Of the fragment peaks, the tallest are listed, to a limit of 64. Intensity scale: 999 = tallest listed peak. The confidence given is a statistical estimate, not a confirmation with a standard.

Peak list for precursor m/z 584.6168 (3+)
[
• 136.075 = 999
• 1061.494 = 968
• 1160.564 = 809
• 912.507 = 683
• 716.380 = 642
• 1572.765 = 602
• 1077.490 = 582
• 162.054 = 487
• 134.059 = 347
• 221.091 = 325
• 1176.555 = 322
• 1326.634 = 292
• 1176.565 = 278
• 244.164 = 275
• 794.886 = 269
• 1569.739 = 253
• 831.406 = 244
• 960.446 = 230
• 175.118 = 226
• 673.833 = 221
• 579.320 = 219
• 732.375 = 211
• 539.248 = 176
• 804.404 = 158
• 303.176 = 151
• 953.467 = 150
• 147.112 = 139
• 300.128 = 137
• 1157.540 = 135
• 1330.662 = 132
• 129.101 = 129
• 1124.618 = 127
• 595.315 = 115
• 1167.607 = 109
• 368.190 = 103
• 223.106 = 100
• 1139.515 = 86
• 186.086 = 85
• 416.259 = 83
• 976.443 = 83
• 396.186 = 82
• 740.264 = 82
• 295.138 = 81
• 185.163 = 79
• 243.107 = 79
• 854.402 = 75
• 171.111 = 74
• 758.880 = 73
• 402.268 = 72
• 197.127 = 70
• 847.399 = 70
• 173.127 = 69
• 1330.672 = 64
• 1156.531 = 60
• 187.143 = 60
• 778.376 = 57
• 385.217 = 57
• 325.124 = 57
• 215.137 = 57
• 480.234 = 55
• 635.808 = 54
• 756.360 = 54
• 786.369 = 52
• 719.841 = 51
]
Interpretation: YGGQGIVTEDH(ox)YLQR
How sure: 0.65
Alternatives: none close
Labelled peaks:
[
• 136.075 = 999 = imm Y
• 1061.494 = 968 = unassigned
• 1160.564 = 809 = unassigned
• 912.507 = 683 = unassigned
• 716.380 = 642 = unassigned
• 1572.765 = 602 = unassigned
• 1077.490 = 582 = y(8)
• 162.054 = 487 = unassigned
• 134.059 = 347 = unassigned
• 221.091 = 325 = b(2)
• 1176.555 = 322 = unassigned
• 1326.634 = 292 = unassigned
• 1176.565 = 278 = y(9)
• 244.164 = 275 = unassigned
• 794.886 = 269 = y(14)^2
• 1569.739 = 253 = unassigned
• 831.406 = 244 = unassigned
• 960.446 = 230 = unassigned
• 175.118 = 226 = y(1)
• 673.833 = 221 = y(11)^2
• 579.320 = 219 = y(4)
• 732.375 = 211 = y(5)
• 539.248 = 176 = y(8)^2
• 804.404 = 158 = unassigned
• 303.176 = 151 = y(2)
• 953.467 = 150 = unassigned
• 147.112 = 139 = unassigned
• 300.128 = 137 = internal GGQG
• 1157.540 = 135 = unassigned
• 1330.662 = 132 = unassigned
• 129.101 = 129 = unassigned
• 1124.618 = 127 = unassigned
• 595.315 = 115 = unassigned
• 1167.607 = 109 = unassigned
• 368.190 = 103 = unassigned
• 223.106 = 100 = unassigned
• 1139.515 = 86 = unassigned
• 186.086 = 85 = unassigned
• 416.259 = 83 = y(3)
• 976.443 = 83 = y(7)
• 396.186 = 82 = unassigned
• 740.264 = 82 = unassigned
• 295.138 = 81 = unassigned
• 185.163 = 79 = unassigned
• 243.107 = 79 = internal GGQ
• 854.402 = 75 = unassigned
• 171.111 = 74 = unassigned
• 758.880 = 73 = unassigned
• 402.268 = 72 = unassigned
• 197.127 = 70 = unassigned
• 847.399 = 70 = y(6)
• 173.127 = 69 = unassigned
• 1330.672 = 64 = unassigned
• 1156.531 = 60 = unassigned
• 187.143 = 60 = unassigned
• 778.376 = 57 = unassigned
• 385.217 = 57 = unassigned
• 325.124 = 57 = unassigned
• 215.137 = 57 = unassigned
• 480.234 = 55 = unassigned
• 635.808 = 54 = unassigned
• 756.360 = 54 = unassigned
• 786.369 = 52 = y(14)-NH3^2
• 719.841 = 51 = unassigned
]

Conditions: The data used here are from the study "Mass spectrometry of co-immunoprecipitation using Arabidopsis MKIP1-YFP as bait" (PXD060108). This one is from Arabidopsis thaliana. Proteins were proteolysed with trypsin. Instrument = Q Exactive. Processing: isotope clusters collapsed and converted to charge 1; other peaks left as measured.